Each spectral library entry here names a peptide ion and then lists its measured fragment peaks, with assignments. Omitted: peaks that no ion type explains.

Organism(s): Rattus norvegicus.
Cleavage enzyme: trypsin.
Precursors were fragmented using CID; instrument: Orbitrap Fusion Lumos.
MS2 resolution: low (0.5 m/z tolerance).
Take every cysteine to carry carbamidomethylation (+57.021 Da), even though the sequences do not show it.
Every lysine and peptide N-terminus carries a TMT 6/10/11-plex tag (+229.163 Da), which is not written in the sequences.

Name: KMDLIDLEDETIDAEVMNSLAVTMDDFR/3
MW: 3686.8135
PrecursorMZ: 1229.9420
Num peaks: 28
784.4 35 y6
785.4 11 y6 13C
831.2 7 b10^2
881.6 11 b11^2
883.4 16 y7
954.4 28 y8
995.7 28 b13^2
1095.8 61 b15^2
1145.3 50 b16^2
1174.8 11 b6
1210.7 32 b17^2
1268.6 17 y11
1269.7 10 y11 13C
1287.7 9 b7
1302.3 7 b19-18^2
1311.3 39 b19^2
1358.8 20 b20-18^2
1367.9 31 b20^2
1371.8 7 y24^2
1399.6 25 y12
1400.5 10 y12 13C
1403.5 51 b21^2
1428.7 12 y25^2
1452.9 100 b22^2
1498.8 10 y13
1499.7 10 y13 13C
1627.7 8 y14
1813.9 7 y16
Posterior probability: 99%

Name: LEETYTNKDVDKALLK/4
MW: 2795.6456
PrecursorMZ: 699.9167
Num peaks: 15
376.3 11 y1
489.4 8 y2
516.0 98 y5^2
601.3 9 b3
623.1 41 y7^2
673.4 8 y4
680.5 6 y8^2
732.7 33 b13^3
770.4 42 b14^3 or y14-17^3
777.2 46 b9^2
808.1 16 b15^3
819.0 18 y15^3
874.9 38 b11-18^2
884.3 100 b11^2
1245.0 6 y7
Posterior probability: 99%

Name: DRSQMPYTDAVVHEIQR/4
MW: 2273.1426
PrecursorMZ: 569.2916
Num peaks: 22
175.2 3 y1
341.8 30 y5^2
345.1 3 b1
391.3 17 y6^2
416.2 14 y3
417.1 3 y3 13C
476.3 40 y8^2
545.2 39 y4
546.2 10 y4 13C
554.5 11 b7^2
560.2 13 a3
620.4 18 b14^3
658.4 62 b15^3
662.5 100 b9^2
682.4 46 y5
683.3 17 y5 13C
697.8 52 b10^2
714.4 8 y12^2
747.3 67 b11^2
781.4 16 y6
782.4 6 y6 13C
796.9 35 b12^2
Posterior probability: 99%

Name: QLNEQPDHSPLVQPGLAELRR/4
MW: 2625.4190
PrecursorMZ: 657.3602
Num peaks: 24
456.5 13 y8^2
471.3 12 b2
525.2 30 y14^3
585.3 23 b3
586.4 7 b3 13C
596.0 82 y16^3
626.8 60 y11^2
638.4 16 y17^3
639.7 52 b9^2
674.9 100 y12^2
714.4 61 b4
715.4 16 b4 13C
718.4 57 y13^2
745.3 19 b11^2
787.2 58 y14^2
794.5 16 b12^2
818.4 26 b20^3
842.5 62 b5
843.4 21 b5 13C
858.7 20 b13^2
893.2 98 y16^2
911.5 5 y8
1054.5 25 b7
1055.5 8 b7 13C
Posterior probability: 99%